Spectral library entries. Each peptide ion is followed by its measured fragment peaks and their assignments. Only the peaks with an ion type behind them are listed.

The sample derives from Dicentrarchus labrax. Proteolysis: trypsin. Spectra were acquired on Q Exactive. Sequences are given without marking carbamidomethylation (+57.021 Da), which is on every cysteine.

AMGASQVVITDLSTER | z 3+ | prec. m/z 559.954
129.066 0.14 <int(GA)>
158.092 0.10 <y1-NH3>
173.128 0.09 <int(LS-CO)>
175.090 0.48 <a2>
175.119 0.58 <y1>
187.144 0.08 <int(IT-CO)>
198.087 0.09 <int(SQ-H2O)>
201.123 0.13 <int(LS)>
203.085 0.21 <b2>
215.139 0.15 <int(IT)>
216.098 0.21 <int(SQ)>
217.082 0.15 <int(TD)>
260.106 0.15 <b3>
315.166 0.12 <int(SQV)>
405.208 0.16 <y3>
492.241 0.76 <y4>
546.234 0.20 <b6>
605.325 0.91 <y5>
617.307 0.10 <a7>
627.291 0.10 <b7-H2O>
645.299 0.32 <b7>
720.351 0.63 <y6>
744.371 0.16 <b8>
821.399 1.00 <y7>
934.483 0.85 <y8>
1033.551 0.31 <y9>
1132.622 0.08 <y10>
P(correct): 99%

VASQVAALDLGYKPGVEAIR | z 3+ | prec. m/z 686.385
143.082 0.06 <int(AA)>
143.118 0.28 <a2>
158.092 0.05 <y1-NH3>
159.076 0.05 <int(AS)>
171.113 0.31 <b2>
175.119 0.13 <y1>
185.129 0.05 <int(AL)>
198.087 0.06 <int(SQ-H2O)>
216.098 0.34 <int(SQ)>
242.150 0.11 <int(VAA)>
258.145 0.05 <b3>
269.125 0.06 <int(ASQ-H2O)>
287.135 0.07 <int(ASQ)>
292.166 0.04 <int(YK)>
297.156 0.05 <int(SQV-H2O)>
300.155 0.11 <int(ALD)>
315.166 0.07 <int(SQV)>
358.208 0.05 <a4>
359.239 0.08 <y3>
368.194 0.11 <b4-H2O>
371.193 0.11 <int(AALD)>
386.203 0.13 <b4>
488.283 0.05 <y4>
545.306 0.05 <y10^2>
601.849 0.13 <y11^2>
644.373 0.07 <y6>
659.361 0.08 <y12^2>
715.903 0.06 <y13^2>
716.404 0.10 <y13^2 isotope>
741.425 1.00 <y7>
751.422 0.12 <y14^2>
786.940 0.26 <y15^2>
836.473 0.16 <y16^2>
836.975 0.22 <y16^2 isotope>
869.519 0.21 <y8>
900.505 0.14 <y17^2>
944.017 0.05 <y18^2>
944.518 0.08 <y18^2 isotope>
1032.581 0.11 <y9>
1089.603 0.36 <y10>
1202.685 0.12 <y11>
1317.716 0.21 <y12>
1430.797 0.08 <y13>
1501.834 0.06 <y14>
1572.878 0.05 <y15>
P(correct): 99%

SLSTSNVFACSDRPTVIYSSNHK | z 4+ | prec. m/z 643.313
189.087 0.35 <int(ST)>
201.123 0.71 <b2>
202.082 0.31 <int(SN)>
266.161 0.14 <y2-H2O>
284.171 0.24 <y2>
301.150 0.16 <int(SNV)>
398.214 0.11 <y3>
555.254 0.10 <y5-NH3>
572.277 0.43 <y5>
713.326 0.26 <b13^2>
718.311 0.12 <y6-NH3>
735.342 0.57 <y6>
752.381 0.10 <y13^2>
832.395 0.37 <y14^2>
848.425 0.18 <y7>
858.909 0.10 <y15-H2O^2>
859.404 0.23 <y15-NH3^2>
867.913 0.44 <y15^2>
932.940 0.12 <y16-NH3^2>
941.449 0.59 <y16^2>
941.950 1.00 <y16^2 isotope>
1048.000 0.12 <y18^2>
1091.521 0.20 <y19^2>
P(correct): 99%